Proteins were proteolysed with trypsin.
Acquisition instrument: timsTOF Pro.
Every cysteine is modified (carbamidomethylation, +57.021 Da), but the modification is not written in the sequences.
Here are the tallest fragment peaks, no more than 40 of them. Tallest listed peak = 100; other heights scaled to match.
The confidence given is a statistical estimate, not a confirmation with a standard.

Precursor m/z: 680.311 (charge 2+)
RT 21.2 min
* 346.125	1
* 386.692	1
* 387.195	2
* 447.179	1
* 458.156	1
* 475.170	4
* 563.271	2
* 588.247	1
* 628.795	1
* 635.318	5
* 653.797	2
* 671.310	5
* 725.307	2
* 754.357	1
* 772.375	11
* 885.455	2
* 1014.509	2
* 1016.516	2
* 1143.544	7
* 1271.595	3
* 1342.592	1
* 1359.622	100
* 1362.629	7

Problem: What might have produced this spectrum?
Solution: SEEEIHSELMR (confident)

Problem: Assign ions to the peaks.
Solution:
1359.62  prec
772.38  y6
1143.54  y9
635.32  y5
671.31  prec-H2O(2+)
475.17  b4
1014.51  y8
885.46  y7
725.31  b6
563.27  y9-H2O(2+)
386.69  y6(2+)
346.13  b3
588.25  b5
754.36  y6-H2O

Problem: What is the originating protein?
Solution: L-serine dehydratase (SAMN05444388_102240, A0A1M5ITW8), residues 205 to 215; the same sequence is also encoded elsewhere (other genes: 1).

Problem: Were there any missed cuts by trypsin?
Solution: None were missed.

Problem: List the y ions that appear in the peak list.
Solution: y5, y6, y7, y8 and y9.

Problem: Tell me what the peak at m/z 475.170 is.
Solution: The peak at m/z 475.170 belongs to b4, i.e. the first 4 residues (SEEE), charge 1+.